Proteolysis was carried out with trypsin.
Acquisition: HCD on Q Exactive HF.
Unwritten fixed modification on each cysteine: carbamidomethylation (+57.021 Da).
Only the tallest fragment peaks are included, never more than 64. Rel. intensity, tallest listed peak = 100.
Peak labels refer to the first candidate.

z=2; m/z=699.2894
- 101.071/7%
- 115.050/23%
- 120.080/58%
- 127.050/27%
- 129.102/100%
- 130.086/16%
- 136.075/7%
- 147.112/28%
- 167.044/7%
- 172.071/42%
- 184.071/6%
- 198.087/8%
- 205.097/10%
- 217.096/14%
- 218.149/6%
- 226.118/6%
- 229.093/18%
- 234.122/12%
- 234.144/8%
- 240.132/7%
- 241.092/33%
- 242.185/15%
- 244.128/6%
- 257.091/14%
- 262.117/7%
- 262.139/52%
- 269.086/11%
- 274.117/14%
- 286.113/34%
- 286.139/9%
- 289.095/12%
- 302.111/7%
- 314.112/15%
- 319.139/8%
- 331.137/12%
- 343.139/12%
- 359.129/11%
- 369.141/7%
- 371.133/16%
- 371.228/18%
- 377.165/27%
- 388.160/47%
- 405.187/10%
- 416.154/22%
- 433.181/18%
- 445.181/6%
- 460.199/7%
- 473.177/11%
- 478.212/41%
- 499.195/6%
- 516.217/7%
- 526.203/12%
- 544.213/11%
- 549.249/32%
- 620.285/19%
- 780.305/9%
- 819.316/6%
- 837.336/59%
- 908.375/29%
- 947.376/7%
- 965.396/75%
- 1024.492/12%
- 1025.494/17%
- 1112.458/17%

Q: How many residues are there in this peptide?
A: Its length is 15 residues.

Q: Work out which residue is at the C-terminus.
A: Lysine, written K.

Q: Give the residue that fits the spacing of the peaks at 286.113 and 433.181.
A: The gap amounts to 147.068; the matching residue is phenylalanine (F) at residue mass 147.068.

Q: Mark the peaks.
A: 115.050 = b2; 120.080 = imm. F; 129.102 = y1-H2O; 130.086 = y1-NH3; 147.112 = y1; 172.071 = b3; 205.097 = int. FG; 229.093 = int. GGN; 234.122 = int. NF-CO; 244.128 = y2-H2O; 262.117 = int. NF; 262.139 = y2; 269.086 = b4-NH3; 286.113 = b4; 289.095 = int. AGC; 319.139 = int. GNF; 377.165 = y3; 405.187 = a5; 416.154 = b5-NH3; 433.181 = b5; 460.199 = y4-H2O; 473.177 = b6-NH3; 478.212 = y4; 544.213 = b7-NH3; 549.249 = y5; 620.285 = y6; 837.336 = y8; 908.375 = y9; 947.376 = y10-H2O; 965.396 = y10; 1112.458 = y11

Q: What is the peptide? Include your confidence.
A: GGGNFGAGCAATDDK
ID confidence: very high, 99%

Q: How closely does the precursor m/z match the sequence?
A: Since the calculated m/z is 699.2911, the error works out to -2.5 ppm.

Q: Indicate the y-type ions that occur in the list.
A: y1, y2, y3, y4, y5, y6, y8, y9, y10 and y11.